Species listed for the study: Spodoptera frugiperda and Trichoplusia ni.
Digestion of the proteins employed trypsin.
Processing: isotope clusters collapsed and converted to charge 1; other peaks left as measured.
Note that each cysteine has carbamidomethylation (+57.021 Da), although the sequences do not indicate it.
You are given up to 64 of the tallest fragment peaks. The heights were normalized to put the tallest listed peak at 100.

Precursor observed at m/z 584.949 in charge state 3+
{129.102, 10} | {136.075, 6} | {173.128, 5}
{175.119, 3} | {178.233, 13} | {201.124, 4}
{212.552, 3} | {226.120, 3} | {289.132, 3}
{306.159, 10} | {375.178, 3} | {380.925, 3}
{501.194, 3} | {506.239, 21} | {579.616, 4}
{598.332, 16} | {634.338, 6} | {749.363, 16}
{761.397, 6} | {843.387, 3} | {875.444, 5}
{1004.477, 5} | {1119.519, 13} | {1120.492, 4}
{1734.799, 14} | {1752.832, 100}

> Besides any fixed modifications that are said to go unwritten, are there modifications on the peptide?
No reportable modification.

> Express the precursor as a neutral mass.
1751.825 Da; that is (m/z − 1.00728) times 3.

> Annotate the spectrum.
175.119 (y1), 306.159 (y2), 506.239 (y4), 634.338 (y5), 749.363 (y6), 375.178 (y6++), 598.332 (b5), 761.397 (b6), 875.444 (b7), 1004.477 (b8), 1119.519 (b9), 289.132 (y2-NH3), 1752.832 (prec), 136.075 (Y immonium)

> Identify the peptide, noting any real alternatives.
NLRVDYNEDKAEMR, probability 99%

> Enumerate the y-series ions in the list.
y1, y2, y4, y5 and y6.